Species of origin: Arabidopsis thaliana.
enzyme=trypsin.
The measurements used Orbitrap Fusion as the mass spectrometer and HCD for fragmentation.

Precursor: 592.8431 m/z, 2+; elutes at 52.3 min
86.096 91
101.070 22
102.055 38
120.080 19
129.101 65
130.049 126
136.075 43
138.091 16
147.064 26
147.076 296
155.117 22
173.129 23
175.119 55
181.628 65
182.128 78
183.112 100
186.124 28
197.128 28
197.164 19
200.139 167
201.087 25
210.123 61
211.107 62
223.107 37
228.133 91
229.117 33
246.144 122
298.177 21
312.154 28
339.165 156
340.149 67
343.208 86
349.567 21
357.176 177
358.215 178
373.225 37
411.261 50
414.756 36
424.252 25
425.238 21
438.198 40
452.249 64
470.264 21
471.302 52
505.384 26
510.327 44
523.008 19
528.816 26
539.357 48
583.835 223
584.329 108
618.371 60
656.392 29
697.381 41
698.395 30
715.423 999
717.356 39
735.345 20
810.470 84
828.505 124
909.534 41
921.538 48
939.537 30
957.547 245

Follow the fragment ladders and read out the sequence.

The precursor's neutral mass is 1183.672 Da, given m/z 592.8431 and charge 2+.

y series (read from the C-terminus; start 19.018, water plus a proton):
y1 175.119: +156.101 = R
y3 343.208: +168.089 = a gap that could be A + P
y4 471.302: +128.094 = K
y5 618.371: +147.069 = F
y6 715.423: +97.052 = P
y7 828.505: +113.082 = L/I
y8 957.547: +129.042 = E
Last y -> MH+ (whole peptide): 227.13 = a gap that could be A + R, or L/I + N, or Q + V

In the b series, reading runs from the N-terminus and begins at a proton (1.007):
b2 228.133: +227.126 = a gap that could be A + R, or L/I + N, or Q + V
b3 357.176: +129.043 = E
b4 470.264: +113.088 = L/I

These singly charged ions give only part of the sequence: {227.126}ELPFK{168.089}R. I and L are not distinguished.

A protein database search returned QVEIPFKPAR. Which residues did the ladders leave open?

QV accounts for the 227.126 gap (calc. 227.127).
PA accounts for the 168.089 gap (calc. 168.090).
The whole peptide comes to 1183.671 Da, against 1183.672 measured.

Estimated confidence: 0.99
Assigned peaks: 175.119: y1 | 343.208: y3 | 471.302: y4 | 618.371: y5 | 715.423: y6 | 358.215: y6^2 | 828.505: y7 | 414.756: y7^2 | 957.547: y8 | 528.816: y9^2 | 228.133: b2 | 357.176: b3 | 470.264: b4 | 698.395: y6-17 | 210.123: b2-18 | 211.107: b2-17 | 339.165: b3-18 | 340.149: b3-17 | 452.249: b4-18 | 101.070: a1 | 200.139: a2 | 583.835: p-18^2 | 584.329: p-17^2 | 229.117: int(VE) | 373.225: int(PFK) | 86.096: immonium L/I | 102.055: immonium E | 120.080: immonium F